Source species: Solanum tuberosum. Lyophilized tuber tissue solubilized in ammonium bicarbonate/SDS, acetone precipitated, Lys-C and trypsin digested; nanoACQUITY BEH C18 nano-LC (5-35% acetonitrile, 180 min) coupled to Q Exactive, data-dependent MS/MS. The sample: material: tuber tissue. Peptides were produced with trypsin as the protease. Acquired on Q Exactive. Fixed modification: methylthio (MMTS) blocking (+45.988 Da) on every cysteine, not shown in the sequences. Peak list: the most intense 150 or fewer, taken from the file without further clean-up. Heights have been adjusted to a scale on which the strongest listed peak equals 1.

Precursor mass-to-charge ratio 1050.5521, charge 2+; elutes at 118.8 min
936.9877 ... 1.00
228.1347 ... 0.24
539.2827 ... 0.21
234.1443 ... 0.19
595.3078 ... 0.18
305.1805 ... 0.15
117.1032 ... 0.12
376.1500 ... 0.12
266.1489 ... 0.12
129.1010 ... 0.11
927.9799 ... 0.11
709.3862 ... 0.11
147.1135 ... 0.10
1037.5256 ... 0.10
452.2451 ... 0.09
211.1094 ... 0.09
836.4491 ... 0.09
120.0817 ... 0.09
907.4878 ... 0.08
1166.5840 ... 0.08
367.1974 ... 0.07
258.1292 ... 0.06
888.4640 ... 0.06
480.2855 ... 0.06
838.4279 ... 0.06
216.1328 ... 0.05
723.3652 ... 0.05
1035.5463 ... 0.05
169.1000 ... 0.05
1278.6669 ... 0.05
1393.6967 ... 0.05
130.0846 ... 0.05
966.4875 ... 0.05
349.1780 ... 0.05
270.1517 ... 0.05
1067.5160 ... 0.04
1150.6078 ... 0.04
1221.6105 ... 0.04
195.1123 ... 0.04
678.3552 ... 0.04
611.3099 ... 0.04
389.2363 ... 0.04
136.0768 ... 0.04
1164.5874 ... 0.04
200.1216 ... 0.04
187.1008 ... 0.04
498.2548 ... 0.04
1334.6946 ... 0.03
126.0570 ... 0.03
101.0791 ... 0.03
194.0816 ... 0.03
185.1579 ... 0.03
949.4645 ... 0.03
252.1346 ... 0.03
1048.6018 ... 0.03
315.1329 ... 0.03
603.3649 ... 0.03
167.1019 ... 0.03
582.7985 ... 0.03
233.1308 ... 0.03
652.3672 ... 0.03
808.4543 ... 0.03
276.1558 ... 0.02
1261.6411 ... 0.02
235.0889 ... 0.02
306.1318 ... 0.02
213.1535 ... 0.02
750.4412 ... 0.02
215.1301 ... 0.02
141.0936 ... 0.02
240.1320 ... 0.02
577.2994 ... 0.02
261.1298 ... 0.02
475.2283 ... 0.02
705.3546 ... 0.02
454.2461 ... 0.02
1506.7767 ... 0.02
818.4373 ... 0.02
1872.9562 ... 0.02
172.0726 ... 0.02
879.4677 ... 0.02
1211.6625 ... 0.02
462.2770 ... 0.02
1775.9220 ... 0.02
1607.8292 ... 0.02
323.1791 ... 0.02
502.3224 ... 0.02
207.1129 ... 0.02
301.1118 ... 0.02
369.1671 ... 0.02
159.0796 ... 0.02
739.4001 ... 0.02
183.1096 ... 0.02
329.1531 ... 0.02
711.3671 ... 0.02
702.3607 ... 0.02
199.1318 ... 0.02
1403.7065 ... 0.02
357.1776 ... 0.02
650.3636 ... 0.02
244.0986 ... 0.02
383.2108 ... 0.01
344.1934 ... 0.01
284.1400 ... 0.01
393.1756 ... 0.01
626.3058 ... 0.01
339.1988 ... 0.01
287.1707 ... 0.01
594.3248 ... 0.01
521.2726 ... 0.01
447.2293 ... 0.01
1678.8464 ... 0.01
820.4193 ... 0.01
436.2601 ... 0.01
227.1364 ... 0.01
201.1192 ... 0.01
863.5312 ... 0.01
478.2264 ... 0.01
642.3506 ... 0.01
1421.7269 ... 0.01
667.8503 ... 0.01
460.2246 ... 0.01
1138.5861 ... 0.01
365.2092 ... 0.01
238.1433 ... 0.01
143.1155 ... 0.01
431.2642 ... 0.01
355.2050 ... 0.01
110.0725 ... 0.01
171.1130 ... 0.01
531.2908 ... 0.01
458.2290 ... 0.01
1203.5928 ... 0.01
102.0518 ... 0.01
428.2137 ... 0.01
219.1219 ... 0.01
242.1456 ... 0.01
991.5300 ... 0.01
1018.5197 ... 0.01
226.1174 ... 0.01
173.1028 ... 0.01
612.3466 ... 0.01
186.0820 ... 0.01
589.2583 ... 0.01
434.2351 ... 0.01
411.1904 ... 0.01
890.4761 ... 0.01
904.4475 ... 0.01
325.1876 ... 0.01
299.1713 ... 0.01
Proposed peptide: VQPPATLDQLAQEGISFASK
ID confidence: secure, 99%
Modified residues: none
Molecular formula: C93H150N24O31
Precursor mass error: -0.1 ppm
Matched intensity: 59%
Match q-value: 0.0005
Fragment annotation:
ion	m/z
y1	147.1135
y2	234.1443
y3	305.1805
y4	452.2451
y5	539.2827
y6	652.3672
y7	709.3862
y8	838.4279
y9	966.4875
y10	1037.5256
y11	1150.6078
y12	1278.6669
y13	1393.6967
y14	1506.7767
y15	1607.8292
y16	1678.8464
y17	1775.9220
y17^2+	888.4640
y18	1872.9562
y18^2+	936.9877
b2	228.1347
b3	325.1876
b6	594.3248
y1-18	129.1010
y1-17	130.0846
y2-18	216.1328
y3-18	287.1707
y4-18	434.2351
y5-18	521.2726
y8-18	820.4193
y9-17	949.4645
y12-17	1261.6411
y18-18^2+	927.9799
b2-17	211.1094
b6-17	577.2994
internal-GI	171.1130
internal-PP	195.1123
internal-QP	226.1174
internal-PPA	266.1489
internal-LDQ	357.1776
internal-PPAT	367.1974
internal-SFAS	393.1756
internal-DQLA	428.2137
internal-PATLD	498.2548
internal-PPATLD	595.3078
Imm-F	120.0817